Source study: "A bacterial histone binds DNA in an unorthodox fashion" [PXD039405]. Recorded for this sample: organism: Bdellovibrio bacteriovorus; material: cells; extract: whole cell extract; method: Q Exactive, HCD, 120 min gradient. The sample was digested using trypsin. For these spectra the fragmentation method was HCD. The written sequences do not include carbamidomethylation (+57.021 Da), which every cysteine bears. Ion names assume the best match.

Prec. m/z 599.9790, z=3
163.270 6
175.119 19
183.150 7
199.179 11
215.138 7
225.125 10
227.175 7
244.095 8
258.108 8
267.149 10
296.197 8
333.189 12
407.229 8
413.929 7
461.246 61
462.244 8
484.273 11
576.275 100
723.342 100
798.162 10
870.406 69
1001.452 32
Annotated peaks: 175.12 -> y1+ +R | 333.19 -> y3+ +AS | 461.25 -> y4+ +Q | 576.28 -> y5+ +D | 723.34 -> y6+ +F | 870.41 -> y7+ +F | 1001.45 -> y8+ +M | 227.18 -> b2+ +LL | 484.27 -> b4+ +QE | 199.18 -> a2+ | 215.14 -> int LT | 244.10 -> int DQ | 258.11 -> int QE
ID: LLQEVLTMFFDQASR 0.99
PTMs: none
Calculated monoisotopic mass: 1796.9131 Da
Precursor error: +1.1 ppm
Intensity explained: 86%
Source protein: Sensory/regulatory protein RpfC (B9G79_09910, A0A1Z3NDD2)
Position in protein: 346-360
Measured neutral mass: 1796.915 Da